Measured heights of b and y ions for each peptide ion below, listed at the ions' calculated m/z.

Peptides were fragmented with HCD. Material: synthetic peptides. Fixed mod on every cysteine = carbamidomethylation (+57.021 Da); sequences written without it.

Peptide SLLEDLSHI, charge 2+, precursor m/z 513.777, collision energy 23
132.102 [161] "y1"
201.123 [682] "b2"
314.207 [184] "b3"
413.719 [197] "y7++"
584.304 [235] "y5"
713.346 [485] "y6"
826.430 [999] "y7"

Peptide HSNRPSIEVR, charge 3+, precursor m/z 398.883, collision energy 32
175.119 [237] "y1"
225.098 [72] "b2"
248.125 [56] "b4++"
274.187 [464] "y2"
339.141 [11] "b3"
340.167 [39] "b6++"
350.703 [45] "y6++"
396.709 [33] "b7++"
403.230 [87] "y3"
428.754 [16] "y7++"
461.230 [110] "b8++"
485.775 [119] "y8++"
495.242 [9] "b4"
510.765 [17] "b9++"
516.314 [61] "y4"
529.291 [999] "y9++"
603.346 [84] "y5"
679.327 [6] "b6"
700.399 [293] "y6"
921.454 [21] "b8"

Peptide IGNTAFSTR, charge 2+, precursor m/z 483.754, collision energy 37
171.113 [198] "b2"
175.119 [183] "y1"
255.637 [9] "y4++"
276.167 [56] "y2"
285.156 [75] "b3"
363.199 [237] "y3"
386.203 [10] "b4"
510.267 [581] "y4"
581.304 [539] "y5"
682.352 [305] "y6"
796.395 [271] "y7"
853.416 [999] "y8"

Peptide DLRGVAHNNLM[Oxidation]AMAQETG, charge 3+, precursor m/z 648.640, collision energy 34
177.087 [425] "y2"
229.118 [127] "b2"
375.206 [79] "b7++"
432.228 [150] "b8++"
489.249 [498] "b9++"
541.309 [110] "b5"
545.791 [398] "b10++"
612.346 [214] "b6"
619.309 [889] "b11++"
654.828 [999] "b12++"
720.348 [309] "b13++"
749.405 [121] "b7"
755.866 [153] "b14++"
858.401 [68] "y16++"
863.448 [135] "b8"

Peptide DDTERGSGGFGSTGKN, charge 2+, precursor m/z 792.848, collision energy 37
133.061 [165] "y1"
231.061 [301] "b2"
261.156 [999] "y2"
318.177 [871] "y3"
332.109 [159] "b3"
384.188 [109] "y8++"
419.225 [334] "y4"
438.178 [79] "b9++"
461.151 [37] "b4"
506.257 [169] "y5"
511.712 [66] "b10++"
540.223 [111] "b11++"
563.278 [275] "y6"
617.253 [411] "b5"
627.297 [41] "y13++"
674.274 [113] "b6"
677.821 [259] "y14++"
710.347 [71] "y7"
726.821 [170] "b15++"
735.334 [145] "y15++"
761.306 [237] "b7"
767.368 [66] "y8"
818.328 [238] "b8"
824.390 [68] "y9"
875.349 [978] "b9"
968.443 [108] "y11"
1022.417 [573] "b10"
1079.439 [999] "b11"
1166.471 [537] "b12"
1267.519 [376] "b13"
1324.540 [533] "b14"

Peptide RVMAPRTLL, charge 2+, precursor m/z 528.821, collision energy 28
132.102 [221] "y1"
245.186 [278] "y2"
256.177 [105] "b2"
346.234 [65] "y3"
356.208 [987] "b6++"
387.217 [134] "b3"
406.732 [450] "b7++"
450.770 [54] "y8++"
458.254 [567] "b4"
463.274 [999] "b8++"
555.307 [44] "b5"
599.388 [270] "y5"
670.425 [231] "y6"
801.465 [675] "y7"
900.534 [958] "y8"

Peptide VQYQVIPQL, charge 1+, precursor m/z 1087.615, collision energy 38
132.102 [7] "y1"
228.134 [999] "b2"
260.160 [66] "y2"
357.213 [252] "y3"
391.198 [612] "b3"
470.297 [23] "y4"
519.256 [217] "b4"
618.325 [55] "b5"

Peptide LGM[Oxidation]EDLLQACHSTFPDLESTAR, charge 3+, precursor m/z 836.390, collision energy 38
171.113 [209] "b2"
175.119 [291] "y1"
246.156 [53] "y2"
318.148 [245] "b3"
347.204 [56] "y3"
434.236 [366] "y4"
444.725 [80] "y8++"
447.191 [58] "b4"
562.218 [117] "b5"
563.278 [165] "y5"
612.299 [17] "y11++"
675.302 [51] "b6"
676.362 [741] "y6"
680.828 [89] "y12++"
760.844 [40] "y13++"
791.389 [177] "y7"
796.362 [47] "y14++"
888.442 [999] "y8"
916.933 [93] "y16++"
973.475 [38] "y17++"
1030.989 [31] "y18++"
1035.510 [314] "y9"
1095.510 [30] "y19++"
1136.558 [283] "y10"
1223.590 [462] "y11"
1360.649 [191] "y12"
1520.680 [90] "y13"
1591.717 [85] "y14"
1719.776 [30] "y15"

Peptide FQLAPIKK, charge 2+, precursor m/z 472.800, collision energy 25
147.113 [698] "y1"
275.208 [58] "y2"
276.134 [626] "b2"
389.218 [136] "b3"
399.266 [109] "y7++"
485.345 [302] "y4"
556.382 [233] "y5"
557.308 [47] "b5"
669.466 [999] "y6"

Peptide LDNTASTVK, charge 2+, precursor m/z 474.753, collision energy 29
147.113 [299] "y1"
229.118 [465] "b2"
434.261 [136] "y4"
505.298 [422] "y5"
606.346 [278] "y6"
720.389 [999] "y7"
835.416 [826] "y8"